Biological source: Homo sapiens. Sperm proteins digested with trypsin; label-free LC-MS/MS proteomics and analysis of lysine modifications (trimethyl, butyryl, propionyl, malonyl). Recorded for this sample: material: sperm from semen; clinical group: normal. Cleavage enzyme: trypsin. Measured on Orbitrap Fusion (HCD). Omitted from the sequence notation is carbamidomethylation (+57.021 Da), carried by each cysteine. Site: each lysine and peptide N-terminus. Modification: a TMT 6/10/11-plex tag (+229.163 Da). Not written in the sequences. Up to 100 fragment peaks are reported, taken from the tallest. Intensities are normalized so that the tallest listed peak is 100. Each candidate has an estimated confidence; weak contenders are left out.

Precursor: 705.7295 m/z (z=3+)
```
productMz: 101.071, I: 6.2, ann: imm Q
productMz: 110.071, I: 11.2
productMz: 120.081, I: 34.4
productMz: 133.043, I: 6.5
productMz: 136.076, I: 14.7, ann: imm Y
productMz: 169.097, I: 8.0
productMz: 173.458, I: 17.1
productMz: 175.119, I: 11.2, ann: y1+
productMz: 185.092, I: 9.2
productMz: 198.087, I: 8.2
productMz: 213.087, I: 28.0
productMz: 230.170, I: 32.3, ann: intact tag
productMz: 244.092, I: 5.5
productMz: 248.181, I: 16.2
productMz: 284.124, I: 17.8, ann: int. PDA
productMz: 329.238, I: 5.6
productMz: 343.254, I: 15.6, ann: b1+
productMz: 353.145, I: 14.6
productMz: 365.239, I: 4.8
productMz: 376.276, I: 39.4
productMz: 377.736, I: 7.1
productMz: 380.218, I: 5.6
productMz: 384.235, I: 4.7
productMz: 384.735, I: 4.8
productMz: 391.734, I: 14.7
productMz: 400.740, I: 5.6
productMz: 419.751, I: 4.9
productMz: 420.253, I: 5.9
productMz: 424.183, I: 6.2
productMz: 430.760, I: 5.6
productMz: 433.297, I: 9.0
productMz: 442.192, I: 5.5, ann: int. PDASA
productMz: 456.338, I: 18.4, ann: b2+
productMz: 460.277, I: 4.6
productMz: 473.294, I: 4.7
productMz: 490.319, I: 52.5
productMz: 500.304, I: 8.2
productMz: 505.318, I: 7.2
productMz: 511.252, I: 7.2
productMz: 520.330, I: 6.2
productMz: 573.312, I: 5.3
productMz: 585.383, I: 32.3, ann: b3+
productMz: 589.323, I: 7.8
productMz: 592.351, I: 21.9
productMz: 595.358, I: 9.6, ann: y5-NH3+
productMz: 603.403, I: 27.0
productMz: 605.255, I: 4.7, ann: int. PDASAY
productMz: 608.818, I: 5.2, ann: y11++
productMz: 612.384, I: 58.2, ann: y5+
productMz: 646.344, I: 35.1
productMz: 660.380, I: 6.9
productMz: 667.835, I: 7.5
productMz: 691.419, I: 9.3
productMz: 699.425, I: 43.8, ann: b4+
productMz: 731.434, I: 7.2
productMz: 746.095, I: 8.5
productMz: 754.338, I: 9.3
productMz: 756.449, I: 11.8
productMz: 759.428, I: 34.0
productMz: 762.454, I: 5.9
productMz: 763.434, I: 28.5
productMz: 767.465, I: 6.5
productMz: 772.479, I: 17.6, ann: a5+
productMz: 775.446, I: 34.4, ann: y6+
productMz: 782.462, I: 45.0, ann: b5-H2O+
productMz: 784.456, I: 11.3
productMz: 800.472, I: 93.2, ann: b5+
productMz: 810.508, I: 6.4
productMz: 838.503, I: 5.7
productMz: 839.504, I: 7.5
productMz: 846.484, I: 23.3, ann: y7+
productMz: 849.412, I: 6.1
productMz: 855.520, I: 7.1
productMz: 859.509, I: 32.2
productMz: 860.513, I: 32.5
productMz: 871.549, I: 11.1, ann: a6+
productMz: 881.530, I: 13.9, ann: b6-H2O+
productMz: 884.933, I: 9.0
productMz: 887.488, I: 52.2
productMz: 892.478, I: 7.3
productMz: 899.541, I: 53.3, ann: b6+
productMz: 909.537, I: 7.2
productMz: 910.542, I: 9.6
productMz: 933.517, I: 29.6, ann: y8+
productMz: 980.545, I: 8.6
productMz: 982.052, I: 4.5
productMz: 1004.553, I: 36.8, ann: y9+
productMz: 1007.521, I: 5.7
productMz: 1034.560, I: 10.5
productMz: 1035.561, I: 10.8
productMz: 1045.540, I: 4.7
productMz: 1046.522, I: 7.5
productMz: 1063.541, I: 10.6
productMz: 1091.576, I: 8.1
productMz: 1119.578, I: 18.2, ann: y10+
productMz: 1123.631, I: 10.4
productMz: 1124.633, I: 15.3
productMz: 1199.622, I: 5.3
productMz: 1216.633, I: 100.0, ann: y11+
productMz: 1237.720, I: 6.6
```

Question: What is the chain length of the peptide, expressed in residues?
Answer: 17 residues in total.

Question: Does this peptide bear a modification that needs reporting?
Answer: No modifications to list.

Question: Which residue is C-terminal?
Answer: R = arginine.

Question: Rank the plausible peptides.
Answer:
- ILENTVPDASAYPVLQR | 0.99